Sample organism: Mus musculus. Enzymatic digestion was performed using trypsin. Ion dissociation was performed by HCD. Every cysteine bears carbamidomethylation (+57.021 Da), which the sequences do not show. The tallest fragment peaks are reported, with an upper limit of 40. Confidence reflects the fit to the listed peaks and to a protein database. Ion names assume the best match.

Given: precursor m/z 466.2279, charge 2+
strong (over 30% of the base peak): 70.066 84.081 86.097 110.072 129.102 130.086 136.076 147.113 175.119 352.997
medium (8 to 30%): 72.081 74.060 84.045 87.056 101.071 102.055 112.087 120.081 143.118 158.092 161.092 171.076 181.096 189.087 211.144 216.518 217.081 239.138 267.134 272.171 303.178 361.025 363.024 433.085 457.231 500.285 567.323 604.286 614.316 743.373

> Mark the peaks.
mz,ion
175.119,y1 +R
500.285,y4 +PID
614.316,y5 +N
743.373,y6 +E
189.087,b2 +TS
158.092,y1-NH3
171.076,b2-H2O
74.060,a1
161.092,a2
457.231,precursor-H2O^2+
70.066,imm(P)
84.045,imm(E-H2O)
86.097,imm(L/I)
87.056,imm(N)
102.055,imm(E)
112.087,imm(R-NH3)

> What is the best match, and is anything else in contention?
{"TSENPIDR": "98%"}

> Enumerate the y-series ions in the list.
y1, y4, y5 and y6.

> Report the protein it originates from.
Lymphocyte antigen 75 (Ly75, Q60767), residues 877 to 884.

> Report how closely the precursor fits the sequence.
Against the calculated m/z of 466.2276, the error is +0.6 ppm.